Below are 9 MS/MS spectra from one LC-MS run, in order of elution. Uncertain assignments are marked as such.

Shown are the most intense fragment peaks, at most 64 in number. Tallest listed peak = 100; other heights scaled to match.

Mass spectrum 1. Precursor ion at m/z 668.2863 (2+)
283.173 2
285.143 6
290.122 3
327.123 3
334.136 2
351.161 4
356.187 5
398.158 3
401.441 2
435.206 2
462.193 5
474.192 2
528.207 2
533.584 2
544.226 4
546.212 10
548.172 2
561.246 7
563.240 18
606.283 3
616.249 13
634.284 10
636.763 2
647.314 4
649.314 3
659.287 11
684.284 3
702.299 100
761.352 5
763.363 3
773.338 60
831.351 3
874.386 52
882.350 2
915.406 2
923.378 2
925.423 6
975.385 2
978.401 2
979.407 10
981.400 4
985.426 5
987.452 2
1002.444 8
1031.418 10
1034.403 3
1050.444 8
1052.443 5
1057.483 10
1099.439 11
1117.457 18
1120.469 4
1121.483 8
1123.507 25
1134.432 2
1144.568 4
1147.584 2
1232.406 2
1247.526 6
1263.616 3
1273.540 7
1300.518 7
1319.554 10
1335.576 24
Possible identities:
- AFDQTAPEDADR (very likely, 90%)
PTMs: none | Elemental formula: C55H82N16O23 | Precursor error: -11.8 ppm | Share of listed intensity explained: 61% | Neutral mass: 1334.558 Da
Peak assignments:
- 702.299: y6
- 773.338: y7
- 874.386: y8
- 1002.444: y9
- 1117.457: y10
- 334.136: b3
- 462.193: b4
- 563.240: b5
- 634.284: b6
- 975.385: b9
- 684.284: y6-H2O
- 985.426: y9-NH3
- 1099.439: y10-H2O
- 1247.526: y11-NH3
- 546.212: b5-NH3
- 606.283: a6
- 659.287: p-H2O++
- 1335.576: p

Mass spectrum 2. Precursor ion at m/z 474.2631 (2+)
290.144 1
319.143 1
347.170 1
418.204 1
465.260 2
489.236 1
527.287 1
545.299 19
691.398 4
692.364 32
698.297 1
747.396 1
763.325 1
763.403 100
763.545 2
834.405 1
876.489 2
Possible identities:
- AIAFAQAGAK (very likely, 85%)
PTMs: none | Elemental formula: C43H70N12O12 | Precursor error: -12.6 ppm | Share of listed intensity explained: 90% | Neutral mass: 946.512 Da
Peak assignments:
- 545.299: y6
- 692.364: y7
- 763.403: y8
- 876.489: y9
- 465.260: p-H2O++
- 347.170: internal FAQ

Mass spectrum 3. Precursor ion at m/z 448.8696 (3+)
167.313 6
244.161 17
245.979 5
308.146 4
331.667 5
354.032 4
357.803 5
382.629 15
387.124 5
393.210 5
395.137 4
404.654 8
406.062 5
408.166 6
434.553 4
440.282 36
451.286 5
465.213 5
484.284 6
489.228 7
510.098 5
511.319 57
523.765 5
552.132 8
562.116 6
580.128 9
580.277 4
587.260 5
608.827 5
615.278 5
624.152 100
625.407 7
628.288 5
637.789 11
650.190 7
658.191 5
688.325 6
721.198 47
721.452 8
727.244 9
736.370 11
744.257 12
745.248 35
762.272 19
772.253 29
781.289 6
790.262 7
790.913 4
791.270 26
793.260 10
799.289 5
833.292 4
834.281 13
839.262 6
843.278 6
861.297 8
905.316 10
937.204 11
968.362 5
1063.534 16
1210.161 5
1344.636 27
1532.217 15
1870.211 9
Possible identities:
- AGDTPEPIAPVPK with an iron(III) ion in place of three protons (+52.911 Da) (unlocalised) (toss-up, 40%)
Neutral mass: 1343.587 Da
Peak assignments:
- 244.161: y2
- 440.282: y4
- 511.319: y5
- 721.452: y7
- 624.152: b6
- 721.198: b7
- 834.281: b8
- 905.316: b9
- 628.288: y12-H2O++

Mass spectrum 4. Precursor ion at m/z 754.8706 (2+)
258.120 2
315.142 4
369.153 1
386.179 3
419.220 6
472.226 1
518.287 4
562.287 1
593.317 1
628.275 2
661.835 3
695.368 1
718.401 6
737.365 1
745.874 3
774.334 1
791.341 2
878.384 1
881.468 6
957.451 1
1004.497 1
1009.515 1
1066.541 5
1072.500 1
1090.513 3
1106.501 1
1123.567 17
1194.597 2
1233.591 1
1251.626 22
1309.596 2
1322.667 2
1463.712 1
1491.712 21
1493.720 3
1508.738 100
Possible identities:
- WAGAGGQYSIVASNK (near certain, 99%)
PTMs: none | Elemental formula: C67H101N19O21 | Precursor error: -10.1 ppm | Share of listed intensity explained: 84% | Neutral mass: 1507.727 Da
Peak assignments:
- 419.220: y4
- 518.287: y5
- 718.401: y7
- 881.468: y8
- 1009.515: y9
- 1066.541: y10
- 1123.567: y11
- 562.287: y11++
- 1194.597: y12
- 1251.626: y13
- 1322.667: y14
- 661.835: y14++
- 258.120: b2
- 315.142: b3
- 386.179: b4
- 628.275: b7
- 791.341: b8
- 878.384: b9
- 1090.513: b11
- 1233.591: y13-H2O
- 1072.500: b11-H2O
- 745.874: p-H2O++
- 1508.738: p

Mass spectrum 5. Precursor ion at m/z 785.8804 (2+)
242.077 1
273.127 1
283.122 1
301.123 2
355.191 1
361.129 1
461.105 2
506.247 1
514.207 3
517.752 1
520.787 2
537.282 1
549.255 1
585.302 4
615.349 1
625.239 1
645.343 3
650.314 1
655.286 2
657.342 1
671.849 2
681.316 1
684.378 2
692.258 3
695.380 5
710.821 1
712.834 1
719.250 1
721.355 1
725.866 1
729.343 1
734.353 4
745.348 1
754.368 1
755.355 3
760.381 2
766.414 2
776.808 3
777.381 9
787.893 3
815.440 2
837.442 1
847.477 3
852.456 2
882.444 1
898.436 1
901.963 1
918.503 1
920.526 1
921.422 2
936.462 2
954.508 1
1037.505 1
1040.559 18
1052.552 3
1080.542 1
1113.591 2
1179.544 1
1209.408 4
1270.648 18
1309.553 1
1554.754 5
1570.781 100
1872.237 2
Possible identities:
- NWTEPAGGIHGYLR (likely, 65%)
Neutral mass: 1569.746 Da
Peak assignments:
- 645.343: y5
- 815.440: y7
- 1040.559: y10
- 520.787: y10++
- 585.302: y11++
- 1270.648: y12
- 283.122: b2-H2O
- 777.381: p-NH3++

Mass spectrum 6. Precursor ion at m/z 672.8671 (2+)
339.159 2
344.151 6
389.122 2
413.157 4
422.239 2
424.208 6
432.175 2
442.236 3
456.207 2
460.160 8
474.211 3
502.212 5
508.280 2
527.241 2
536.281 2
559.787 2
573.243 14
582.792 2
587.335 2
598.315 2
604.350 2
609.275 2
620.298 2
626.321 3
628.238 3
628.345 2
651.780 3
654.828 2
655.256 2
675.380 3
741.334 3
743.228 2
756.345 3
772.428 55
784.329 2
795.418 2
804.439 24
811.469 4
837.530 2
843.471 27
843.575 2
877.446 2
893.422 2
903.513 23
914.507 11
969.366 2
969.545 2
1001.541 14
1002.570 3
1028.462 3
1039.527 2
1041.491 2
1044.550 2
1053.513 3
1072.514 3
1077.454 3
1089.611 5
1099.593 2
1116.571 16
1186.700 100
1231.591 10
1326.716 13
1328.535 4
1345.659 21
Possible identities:
- SAPSVVSQVLTEK (toss-up, 55%)
Neutral mass: 1343.720 Da
Peak assignments:
- 804.439: y7
- 903.513: y8
- 1002.570: y9
- 1089.611: y10
- 442.236: b5

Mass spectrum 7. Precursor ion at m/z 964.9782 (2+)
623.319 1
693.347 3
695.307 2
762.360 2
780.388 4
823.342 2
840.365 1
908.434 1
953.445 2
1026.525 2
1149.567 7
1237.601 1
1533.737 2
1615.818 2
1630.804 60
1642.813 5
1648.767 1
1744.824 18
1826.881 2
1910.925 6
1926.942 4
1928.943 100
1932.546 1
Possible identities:
- LANPPEASPVLSGDDATFK (very likely, 90%)
PTMs: none | Elemental formula: C85H133N21O30 | Precursor error: -5.6 ppm | Share of listed intensity explained: 88% | Neutral mass: 1927.942 Da
Peak assignments:
- 840.365: y8
- 953.445: y9
- 1149.567: y11
- 1533.737: y15
- 1630.804: y16
- 1744.824: y17
- 908.434: y18++
- 693.347: b7
- 780.388: b8
- 823.342: y8-NH3
- 762.360: b8-H2O
- 1928.943: p

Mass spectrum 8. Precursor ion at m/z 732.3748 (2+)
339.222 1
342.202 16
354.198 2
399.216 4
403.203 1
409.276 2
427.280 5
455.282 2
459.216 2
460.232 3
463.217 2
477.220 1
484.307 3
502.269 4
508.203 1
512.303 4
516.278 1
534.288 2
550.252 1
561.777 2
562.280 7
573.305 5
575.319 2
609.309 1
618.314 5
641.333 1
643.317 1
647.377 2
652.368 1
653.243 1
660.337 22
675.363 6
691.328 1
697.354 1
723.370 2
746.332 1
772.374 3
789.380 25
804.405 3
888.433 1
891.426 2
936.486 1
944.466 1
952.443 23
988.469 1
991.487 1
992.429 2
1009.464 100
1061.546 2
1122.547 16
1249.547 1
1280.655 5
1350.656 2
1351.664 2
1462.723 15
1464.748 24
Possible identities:
- IDLIGYESAVNNR (near certain, 99%)
PTMs: none | Elemental formula: C63H102N18O22 | Precursor error: -4.5 ppm | Share of listed intensity explained: 72% | Neutral mass: 1462.735 Da
Peak assignments:
- 403.203: y3
- 502.269: y4
- 573.305: y5
- 660.337: y6
- 789.380: y7
- 952.443: y8
- 1009.464: y9
- 1122.547: y10
- 561.777: y10++
- 618.314: y11++
- 1350.656: y12
- 342.202: b3
- 455.282: b4
- 512.303: b5
- 675.363: b6
- 804.405: b7
- 1061.546: b10
- 643.317: y6-NH3
- 992.429: y9-NH3
- 609.309: y11-H2O++
- 944.466: b9-H2O
- 484.307: a5
- 723.370: p-H2O++
- 463.217: internal IGYE
- 1351.664: y12 iso1

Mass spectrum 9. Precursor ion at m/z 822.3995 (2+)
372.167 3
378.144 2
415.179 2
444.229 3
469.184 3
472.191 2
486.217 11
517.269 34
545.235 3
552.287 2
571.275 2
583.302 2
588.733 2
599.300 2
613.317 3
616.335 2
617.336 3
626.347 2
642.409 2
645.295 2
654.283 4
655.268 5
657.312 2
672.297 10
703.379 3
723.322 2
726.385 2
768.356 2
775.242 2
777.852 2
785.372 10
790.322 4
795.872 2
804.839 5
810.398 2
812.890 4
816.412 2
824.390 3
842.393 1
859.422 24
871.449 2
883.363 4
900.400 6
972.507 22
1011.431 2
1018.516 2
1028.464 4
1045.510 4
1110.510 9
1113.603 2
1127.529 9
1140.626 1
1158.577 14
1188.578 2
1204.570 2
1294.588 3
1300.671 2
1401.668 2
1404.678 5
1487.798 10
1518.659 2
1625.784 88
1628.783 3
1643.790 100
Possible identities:
- QLDEWLDQVPSSAR (very likely, 90%)
PTMs: none | Elemental formula: C71H110N20O25 | Precursor error: -6.5 ppm | Share of listed intensity explained: 60% | Neutral mass: 1642.784 Da
Peak assignments:
- 517.269: y5
- 616.335: y6
- 859.422: y8
- 972.507: y9
- 1158.577: y10
- 486.217: b4
- 672.297: b5
- 785.372: b6
- 900.400: b7
- 1028.464: b8
- 1127.529: b9
- 599.300: y6-NH3
- 726.385: y7-H2O
- 842.393: y8-NH3
- 571.275: y10-NH3++
- 469.184: b4-NH3
- 654.283: b5-H2O
- 655.268: b5-NH3
- 768.356: b6-NH3
- 883.363: b7-NH3
- 1011.431: b8-NH3
- 1110.510: b9-NH3
- 1294.588: b11-NH3
- 1643.790: p

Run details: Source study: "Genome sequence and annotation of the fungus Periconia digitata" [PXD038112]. Origin (species): Periconia digitata. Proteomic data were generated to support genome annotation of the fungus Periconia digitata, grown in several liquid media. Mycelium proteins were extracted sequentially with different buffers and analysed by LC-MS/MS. Experimental condition: strain: Y3 (CNCM I-4278); material: mycelium. The digestion used trypsin. Acquisition was done on timsTOF Pro.